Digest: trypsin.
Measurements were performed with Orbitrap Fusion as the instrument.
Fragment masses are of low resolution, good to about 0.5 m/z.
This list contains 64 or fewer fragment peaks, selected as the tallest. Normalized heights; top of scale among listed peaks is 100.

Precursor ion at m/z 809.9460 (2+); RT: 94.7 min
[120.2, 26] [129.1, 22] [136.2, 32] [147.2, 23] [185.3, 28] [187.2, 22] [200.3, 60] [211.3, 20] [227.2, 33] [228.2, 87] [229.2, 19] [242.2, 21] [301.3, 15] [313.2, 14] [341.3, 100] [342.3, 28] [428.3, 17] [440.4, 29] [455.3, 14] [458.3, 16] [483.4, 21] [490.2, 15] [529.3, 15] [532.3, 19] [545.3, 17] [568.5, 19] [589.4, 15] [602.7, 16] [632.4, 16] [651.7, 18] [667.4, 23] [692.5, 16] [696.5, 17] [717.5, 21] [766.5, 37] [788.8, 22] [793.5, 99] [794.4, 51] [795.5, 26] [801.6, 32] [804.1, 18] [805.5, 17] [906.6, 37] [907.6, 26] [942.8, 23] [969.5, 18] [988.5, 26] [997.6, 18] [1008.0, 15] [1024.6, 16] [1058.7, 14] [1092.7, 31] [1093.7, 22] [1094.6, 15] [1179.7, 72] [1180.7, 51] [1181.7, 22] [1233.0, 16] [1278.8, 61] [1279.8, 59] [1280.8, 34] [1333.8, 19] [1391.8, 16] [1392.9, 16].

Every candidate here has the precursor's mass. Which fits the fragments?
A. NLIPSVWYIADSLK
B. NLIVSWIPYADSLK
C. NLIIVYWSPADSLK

The peptide is NLIVSWIPYADSLK (B).

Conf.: near certain
Fragment matches: 147.2 = y1 +K, 793.5 = y7, 906.6 = y8 +I, 1092.7 = y9 +W, 1179.7 = y10 +S, 1278.8 = y11 +V, 1391.8 = y12 +I, 228.2 = b2 +NL, 341.3 = b3 +I, 440.4 = b4 +V, 129.1 = y1-H2O, 242.2 = y2-H2O, 211.3 = b2-NH3, 200.3 = a2, 313.2 = a3, 1058.7 = a9, 696.5 = y6 or b6-NH3, 136.2 = Y immonium, 794.4 = y7 M+1, 907.6 = y8 M+1, 1093.7 = y9 M+1, 1180.7 = y10 M+1, 1279.8 = y11 M+1, 1392.9 = y12 M+1